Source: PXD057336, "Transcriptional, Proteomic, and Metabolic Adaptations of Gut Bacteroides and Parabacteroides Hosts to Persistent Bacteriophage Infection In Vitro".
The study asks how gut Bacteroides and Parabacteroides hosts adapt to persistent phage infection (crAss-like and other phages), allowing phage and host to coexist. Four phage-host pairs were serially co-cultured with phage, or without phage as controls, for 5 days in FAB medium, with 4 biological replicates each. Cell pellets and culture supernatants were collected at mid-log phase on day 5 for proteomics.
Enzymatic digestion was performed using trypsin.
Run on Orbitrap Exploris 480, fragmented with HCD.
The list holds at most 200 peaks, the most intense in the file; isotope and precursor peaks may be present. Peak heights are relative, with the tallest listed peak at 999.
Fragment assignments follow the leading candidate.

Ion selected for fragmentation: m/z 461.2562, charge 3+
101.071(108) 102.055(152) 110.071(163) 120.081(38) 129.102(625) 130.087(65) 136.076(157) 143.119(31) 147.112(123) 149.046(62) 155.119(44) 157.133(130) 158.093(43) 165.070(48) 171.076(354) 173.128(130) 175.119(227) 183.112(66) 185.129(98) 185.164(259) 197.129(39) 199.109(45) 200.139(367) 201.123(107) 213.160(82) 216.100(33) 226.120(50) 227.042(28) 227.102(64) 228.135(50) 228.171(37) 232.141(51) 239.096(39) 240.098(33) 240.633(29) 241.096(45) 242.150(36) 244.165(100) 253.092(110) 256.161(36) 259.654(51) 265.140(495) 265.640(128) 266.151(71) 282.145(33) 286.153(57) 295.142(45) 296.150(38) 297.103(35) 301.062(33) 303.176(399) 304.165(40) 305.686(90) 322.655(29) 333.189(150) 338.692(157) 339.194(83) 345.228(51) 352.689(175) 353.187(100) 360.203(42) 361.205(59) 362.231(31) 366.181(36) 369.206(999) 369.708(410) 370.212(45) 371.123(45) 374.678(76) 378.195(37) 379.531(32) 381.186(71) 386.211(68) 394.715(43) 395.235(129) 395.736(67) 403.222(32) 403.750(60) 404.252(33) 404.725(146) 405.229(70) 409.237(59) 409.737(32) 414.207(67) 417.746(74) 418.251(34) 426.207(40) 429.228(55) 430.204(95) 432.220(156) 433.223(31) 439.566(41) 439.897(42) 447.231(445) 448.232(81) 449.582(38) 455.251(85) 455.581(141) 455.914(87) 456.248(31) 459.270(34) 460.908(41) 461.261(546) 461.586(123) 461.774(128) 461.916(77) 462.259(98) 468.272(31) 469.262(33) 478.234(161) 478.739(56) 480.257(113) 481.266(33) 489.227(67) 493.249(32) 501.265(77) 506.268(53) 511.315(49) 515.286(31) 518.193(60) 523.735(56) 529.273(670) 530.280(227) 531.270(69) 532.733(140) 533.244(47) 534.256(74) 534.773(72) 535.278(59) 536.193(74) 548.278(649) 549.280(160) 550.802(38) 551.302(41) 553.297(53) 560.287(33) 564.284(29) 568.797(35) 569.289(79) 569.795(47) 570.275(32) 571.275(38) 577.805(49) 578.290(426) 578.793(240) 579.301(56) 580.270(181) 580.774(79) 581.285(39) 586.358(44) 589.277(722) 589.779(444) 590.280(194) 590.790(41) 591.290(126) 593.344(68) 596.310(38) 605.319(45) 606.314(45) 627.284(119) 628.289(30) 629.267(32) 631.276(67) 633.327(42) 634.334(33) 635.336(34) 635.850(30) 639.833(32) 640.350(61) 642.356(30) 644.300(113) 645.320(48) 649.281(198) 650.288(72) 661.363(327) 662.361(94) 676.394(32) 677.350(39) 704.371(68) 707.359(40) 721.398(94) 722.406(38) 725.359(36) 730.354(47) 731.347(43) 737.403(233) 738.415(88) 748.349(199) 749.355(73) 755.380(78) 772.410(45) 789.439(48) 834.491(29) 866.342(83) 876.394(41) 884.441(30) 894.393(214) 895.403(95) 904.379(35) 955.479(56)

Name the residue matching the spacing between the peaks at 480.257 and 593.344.
A gap of 113.087 fits leucine or isoleucine (L/I), residue mass 113.084.

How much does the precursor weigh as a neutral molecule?
1380.747 Da, found by subtracting 1.00728 from the m/z and multiplying the difference by 3.

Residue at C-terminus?
Arginine, i.e. R.

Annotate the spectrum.
548.278 -> y5 | 461.261 -> prec^3+ | 447.231 -> y4 | 661.363 -> y6 | 175.119 -> y1 | 352.689 -> b6-NH3^2+ | 110.071 -> immonium H | 549.280 -> y5 isotope | 333.189 -> y3 | 455.581 -> prec-NH3^3+ | 480.257 -> b4 | 101.071 -> immonium Q | 353.187 -> b6-NH3^2+ isotope | 430.204 -> y4-NH3 | 721.398 -> b6 | 662.361 -> y6 isotope | 455.914 -> prec-NH3^3+ isotope | 455.251 -> prec-H2O^3+ | 448.232 -> y4 isotope | 569.289 -> y10-NH3^2+ | 417.746 -> b7^2+ | 381.186 -> internal KHD | 593.344 -> b5 | 386.211 -> y7-H2O^2+ | 704.371 -> b6-NH3 | 409.237 -> b7-NH3^2+ | 361.205 -> b6^2+ | 429.228 -> y4-H2O | 232.141 -> y2 | 577.805 -> y10^2+ | 569.795 -> y10-NH3^2+ isotope | 158.093 -> y1-NH3 | 633.327 -> y11-NH3^2+ | 722.406 -> b6 isotope | 228.171 -> b2 | 568.797 -> y10-H2O^2+ | 459.270 -> b8-H2O^2+ | 418.251 -> b7^2+ isotope | 409.737 -> b7-NH3^2+ isotope | 468.272 -> b8^2+ | 456.248 -> prec-NH3^3+ 2nd isotope | 240.633 -> b4^2+ | 834.491 -> b7

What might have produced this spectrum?
VKHDIQLTNTGR 99%

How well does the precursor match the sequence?
Theoretical m/z 461.2564; mass error -0.4 ppm.

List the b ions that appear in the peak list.
b2, b4, b5, b6, b7 and b8.

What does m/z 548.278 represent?
You are looking at y5 at m/z 548.278, which corresponds to the last 5 residues (TNTGR), charge 1+.